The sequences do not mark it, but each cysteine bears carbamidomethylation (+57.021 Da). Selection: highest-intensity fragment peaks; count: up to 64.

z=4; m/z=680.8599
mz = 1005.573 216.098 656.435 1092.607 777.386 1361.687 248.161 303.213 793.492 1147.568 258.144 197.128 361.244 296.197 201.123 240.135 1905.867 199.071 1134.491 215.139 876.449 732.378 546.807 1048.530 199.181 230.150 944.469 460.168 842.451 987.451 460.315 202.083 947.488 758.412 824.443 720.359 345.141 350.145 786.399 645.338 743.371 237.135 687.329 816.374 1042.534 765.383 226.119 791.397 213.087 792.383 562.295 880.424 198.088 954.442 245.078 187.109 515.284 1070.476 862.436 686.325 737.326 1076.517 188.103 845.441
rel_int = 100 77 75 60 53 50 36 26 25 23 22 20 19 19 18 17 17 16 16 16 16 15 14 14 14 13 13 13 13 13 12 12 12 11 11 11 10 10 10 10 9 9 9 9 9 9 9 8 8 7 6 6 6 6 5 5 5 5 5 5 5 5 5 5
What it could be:
1. SQEDLKDKLEAASNVSPDHPVVITK [99%]
PTMs: none
Cleavages seen: 13 of 24
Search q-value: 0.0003
Measured neutral mass: 2719.410 Da
Identified fragments: y9 = 1005.573, b2 = 216.098, y6 = 656.435, y10 = 1092.607, y2 = 248.161, y7 = 793.492, int PV = 197.128, y3 = 361.244, int PVV = 296.197, b2-NH3 = 199.071, int IT = 215.139, y10++ = 546.807, y2-H2O = 230.150, b8 = 944.469, b4 = 460.168, y4 = 460.315, int SN = 202.083, b3 = 345.141, int PDH = 350.145, int PDHPVV = 645.338, b7 = 816.374, b14++ = 765.383, int PD = 213.087, b2-H2O = 198.088, int ED = 245.078, int VS = 187.109, a2 = 188.103

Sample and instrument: The sample analysed here came from Verticillium dahliae JR2. Recorded for this sample: strain: JR2; material: mycelium; medium: potato dextrose medium; time: 72 h growth; extract: GFP-Trap affinity pull-down. Proteins were proteolysed with trypsin. The peptides were measured on Q Exactive HF. The software merged each recognised isotope cluster into one peak at charge 1.